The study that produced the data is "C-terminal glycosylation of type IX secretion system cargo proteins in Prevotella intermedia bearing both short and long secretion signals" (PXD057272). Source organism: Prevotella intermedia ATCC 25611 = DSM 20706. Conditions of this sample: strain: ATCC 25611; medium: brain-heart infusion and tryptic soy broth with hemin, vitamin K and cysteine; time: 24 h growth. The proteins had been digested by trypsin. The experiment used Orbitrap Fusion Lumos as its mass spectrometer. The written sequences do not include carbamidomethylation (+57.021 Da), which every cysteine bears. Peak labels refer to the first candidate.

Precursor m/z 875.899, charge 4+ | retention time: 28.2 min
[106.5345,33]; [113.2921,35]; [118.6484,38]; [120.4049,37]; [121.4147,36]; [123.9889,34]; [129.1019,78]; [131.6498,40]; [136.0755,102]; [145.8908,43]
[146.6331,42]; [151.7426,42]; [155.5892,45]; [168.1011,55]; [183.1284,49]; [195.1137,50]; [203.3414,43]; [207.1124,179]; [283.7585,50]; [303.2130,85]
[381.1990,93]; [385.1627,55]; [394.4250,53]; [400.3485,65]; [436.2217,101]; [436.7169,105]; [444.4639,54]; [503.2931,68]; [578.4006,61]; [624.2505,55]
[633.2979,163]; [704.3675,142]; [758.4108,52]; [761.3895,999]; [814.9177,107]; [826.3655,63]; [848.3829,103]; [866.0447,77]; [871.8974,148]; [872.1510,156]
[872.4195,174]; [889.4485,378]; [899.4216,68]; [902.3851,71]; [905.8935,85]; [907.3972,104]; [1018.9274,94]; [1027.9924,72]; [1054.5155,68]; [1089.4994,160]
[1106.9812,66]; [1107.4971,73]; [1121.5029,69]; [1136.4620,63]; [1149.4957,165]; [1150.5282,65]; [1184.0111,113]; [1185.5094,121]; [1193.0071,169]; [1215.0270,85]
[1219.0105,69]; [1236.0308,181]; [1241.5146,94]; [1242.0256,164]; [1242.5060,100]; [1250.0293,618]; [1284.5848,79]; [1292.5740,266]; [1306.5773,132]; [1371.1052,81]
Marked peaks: y2 +RK 303.2130; y4 +AE 503.2931; y7 +GGS 704.3675; y8 +G 761.3895; y8++ 381.1990; y9 +Q 889.4485; y21++ 1054.5155; y31+++ 1089.4994; b8 907.3972; b16++ 905.8935; b18++ +PE 1018.9274; b21++ +GFG 1149.4957; b22++ +S 1193.0071; b23++ +N 1250.0293; b24++ +L 1306.5773; y1-H2O 129.1019; y9-NH3 872.4195; y9-H2O++ 436.2217; y9-NH3++ 436.7169; b11-NH3++ 624.2505; b22-H2O++ 1184.0111; b23-NH3++ 1241.5146; a2 207.1124; Y immonium 136.0755; b23-NH3++ M+1 1242.0256
Putative peptide: AYGTDRENNNEEGGFRPEGFGSNLQGGGSAERK - 90%
Monoisotopic mass: 3499.5737 Da
Bonds covered: 13 of 32
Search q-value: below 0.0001
Stretches of unproven order: A1-Y2, G3-N8, N9-E12, G13-R16, P17-E18, G19-G21, G27-S29, A30-E31, R32-K33